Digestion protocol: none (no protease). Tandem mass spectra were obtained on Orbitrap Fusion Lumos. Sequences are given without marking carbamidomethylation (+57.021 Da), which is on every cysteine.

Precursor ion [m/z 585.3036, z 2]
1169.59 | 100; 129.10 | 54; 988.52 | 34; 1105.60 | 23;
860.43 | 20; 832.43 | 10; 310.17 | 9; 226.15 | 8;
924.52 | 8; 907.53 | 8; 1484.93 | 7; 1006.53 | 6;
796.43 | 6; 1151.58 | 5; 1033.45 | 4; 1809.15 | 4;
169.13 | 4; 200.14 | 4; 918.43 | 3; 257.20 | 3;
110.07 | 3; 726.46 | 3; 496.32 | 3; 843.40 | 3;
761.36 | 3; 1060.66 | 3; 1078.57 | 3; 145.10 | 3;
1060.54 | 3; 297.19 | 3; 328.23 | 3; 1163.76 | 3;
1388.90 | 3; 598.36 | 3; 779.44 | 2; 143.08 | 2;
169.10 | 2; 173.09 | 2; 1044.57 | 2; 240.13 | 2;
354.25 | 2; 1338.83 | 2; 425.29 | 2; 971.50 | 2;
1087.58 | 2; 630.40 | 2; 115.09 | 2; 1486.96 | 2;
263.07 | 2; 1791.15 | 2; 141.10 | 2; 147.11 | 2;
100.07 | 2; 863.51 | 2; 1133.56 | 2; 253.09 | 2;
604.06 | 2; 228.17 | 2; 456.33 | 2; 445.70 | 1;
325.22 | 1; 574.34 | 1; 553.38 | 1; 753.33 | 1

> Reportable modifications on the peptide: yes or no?
Yes, the following: oxidation on M1.

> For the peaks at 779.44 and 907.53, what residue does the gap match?
Gap of 128.09 observed, consistent with residue mass 128.09 for lysine (K).

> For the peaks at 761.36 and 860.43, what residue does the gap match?
Gap 99.07: valine (V), residue mass 99.07.

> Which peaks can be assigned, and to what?
  263.07 b2
  310.17 y2
  761.36 b6
  779.44 y6
  796.43 b7-CH4SO
  832.43 a7
  843.40 b7-NH3
  860.43 b7
  907.53 y7
  924.52 b8-CH4SO
  971.50 b8-NH3
  988.52 b8
  1169.59 precursor

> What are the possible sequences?
- M[+15.9949]DKKQNVKY, probability 99%